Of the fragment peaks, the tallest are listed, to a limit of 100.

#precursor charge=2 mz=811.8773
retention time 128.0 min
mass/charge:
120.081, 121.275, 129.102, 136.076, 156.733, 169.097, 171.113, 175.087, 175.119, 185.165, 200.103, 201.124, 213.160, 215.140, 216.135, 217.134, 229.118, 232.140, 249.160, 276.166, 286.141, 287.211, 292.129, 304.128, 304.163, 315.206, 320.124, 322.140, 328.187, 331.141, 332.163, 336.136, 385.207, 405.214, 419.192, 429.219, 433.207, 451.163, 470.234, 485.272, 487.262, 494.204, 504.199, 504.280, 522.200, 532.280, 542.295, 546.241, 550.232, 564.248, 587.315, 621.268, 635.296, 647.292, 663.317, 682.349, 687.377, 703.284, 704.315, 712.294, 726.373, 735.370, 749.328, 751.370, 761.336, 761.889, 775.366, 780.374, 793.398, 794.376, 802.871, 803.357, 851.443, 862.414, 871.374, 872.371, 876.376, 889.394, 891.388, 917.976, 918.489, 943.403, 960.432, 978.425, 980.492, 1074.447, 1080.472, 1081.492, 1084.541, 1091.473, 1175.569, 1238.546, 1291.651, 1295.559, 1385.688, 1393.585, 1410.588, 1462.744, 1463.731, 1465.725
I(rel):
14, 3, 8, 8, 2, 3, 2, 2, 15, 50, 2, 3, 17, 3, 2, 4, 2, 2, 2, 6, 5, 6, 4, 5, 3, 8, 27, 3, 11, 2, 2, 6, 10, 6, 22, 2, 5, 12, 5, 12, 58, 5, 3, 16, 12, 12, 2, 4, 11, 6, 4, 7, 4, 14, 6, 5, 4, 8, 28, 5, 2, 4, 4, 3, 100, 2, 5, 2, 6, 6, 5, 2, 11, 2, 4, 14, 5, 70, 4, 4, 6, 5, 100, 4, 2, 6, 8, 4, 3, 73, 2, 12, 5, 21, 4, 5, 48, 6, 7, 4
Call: VIDGFMAQGGC[Carbamidomethyl]PNTR
ID confidence: 0.99
Modified residues: carbamidomethylation on C11; Molecular formula: C67H107N21O22S2; Calculated monoisotopic mass: 1621.7341 Da; Explained intensity: 72%; Neutral mass: 1621.740 Da; Stretches of unproven order: V1-I2, P12-N13
Labelled peaks: immonium F = 120.08; y1 = 175.12; a2 = 185.17; int AQ = 200.10; int ID-CO = 201.12; b2 = 213.16; int ID = 229.12; y2 = 276.17; int IDG = 286.14; int DGF = 320.12; b3 = 328.19; int MAQ = 331.14; int GFM = 336.14; b4 = 385.21; int IDGF = 433.21; int DGFM = 451.16; y4-NH3 = 470.23; y4 = 487.26; a5 = 504.28; b5 = 532.28; y10++ = 546.24; y5 = 647.29; b6 = 663.32; y6 = 704.32; y7 = 761.34; precursor-H2O++ = 802.87; precursor-NH3++ = 803.36; b8 = 862.41; y8-NH3 = 872.37; y8 = 889.39; y9-NH3 = 943.40; y9 = 960.43; y10-NH3 = 1074.45; y10 = 1091.47; y11 = 1238.55; y12 = 1295.56; y13 = 1410.59

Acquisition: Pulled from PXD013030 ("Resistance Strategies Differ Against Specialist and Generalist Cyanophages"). Conditions of this sample: organism: Synechococcus; treatment: cyanophage infection. Digestion was done with trypsin. MS/MS on Q Exactive, fragmentation by HCD.